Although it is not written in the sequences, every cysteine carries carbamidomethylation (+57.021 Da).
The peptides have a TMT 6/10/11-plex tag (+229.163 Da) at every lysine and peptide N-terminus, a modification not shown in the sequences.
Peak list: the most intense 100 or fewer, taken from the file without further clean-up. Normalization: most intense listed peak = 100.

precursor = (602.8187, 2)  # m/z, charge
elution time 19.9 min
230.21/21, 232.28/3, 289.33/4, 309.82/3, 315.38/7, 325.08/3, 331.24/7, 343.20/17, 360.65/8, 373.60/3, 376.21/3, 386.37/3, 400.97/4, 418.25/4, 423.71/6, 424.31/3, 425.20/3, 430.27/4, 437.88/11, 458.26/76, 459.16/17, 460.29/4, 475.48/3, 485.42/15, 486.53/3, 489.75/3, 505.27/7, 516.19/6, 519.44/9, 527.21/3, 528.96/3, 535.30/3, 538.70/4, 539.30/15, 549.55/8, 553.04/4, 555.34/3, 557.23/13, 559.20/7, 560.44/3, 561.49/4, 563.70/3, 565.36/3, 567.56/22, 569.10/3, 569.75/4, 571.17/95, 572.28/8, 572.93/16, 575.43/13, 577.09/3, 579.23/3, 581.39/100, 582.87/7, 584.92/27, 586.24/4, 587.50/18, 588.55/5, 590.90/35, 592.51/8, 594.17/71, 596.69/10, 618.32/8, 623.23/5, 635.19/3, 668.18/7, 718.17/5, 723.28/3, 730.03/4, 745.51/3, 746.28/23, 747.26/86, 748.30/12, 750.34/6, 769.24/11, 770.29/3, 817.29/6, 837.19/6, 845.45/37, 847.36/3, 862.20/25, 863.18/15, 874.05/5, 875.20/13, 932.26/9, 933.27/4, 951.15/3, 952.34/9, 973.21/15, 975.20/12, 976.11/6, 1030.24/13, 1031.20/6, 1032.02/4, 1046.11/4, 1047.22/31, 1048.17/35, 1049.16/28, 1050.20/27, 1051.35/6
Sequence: LDCQVQGR (confidence 99%)
Formula: C46[13C]4H86N15[15N]O16S
Theoretical neutral mass: 1203.6233 Da
Precursor mass error: -0.4 ppm
Share of listed intensity explained: 32%
Cleavages seen: 6 of 7
Protein's organism: Homo sapiens
Residues the ladder does not order: Q6-G7
Matched peaks:
- 230.21: y4++
- 343.20: b1
- 430.27: a2
- 458.26: b2
- 594.17: precursor-H2O++
- 618.32: b3
- 746.28: b4
- 747.26: y6
- 748.30: y6 isotope
- 845.45: b5
- 862.20: y7
- 863.18: y7 isotope
- 1030.24: b7
- 1031.20: b7 isotope

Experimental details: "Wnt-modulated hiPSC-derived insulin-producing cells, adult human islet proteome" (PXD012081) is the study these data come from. Sampled organism(s): Homo sapiens. Sample details: run type: fraction series; material: hiPSC-derived pancreatic endocrine cells and adult pancreatic islets (mixed in TMT pool); extract: basic pH reversed-phase peptide fraction. Proteins were digested with trypsin. Fragmentation: CID; instrument: Orbitrap Fusion. Expect fragment mass errors of up to 0.5 m/z.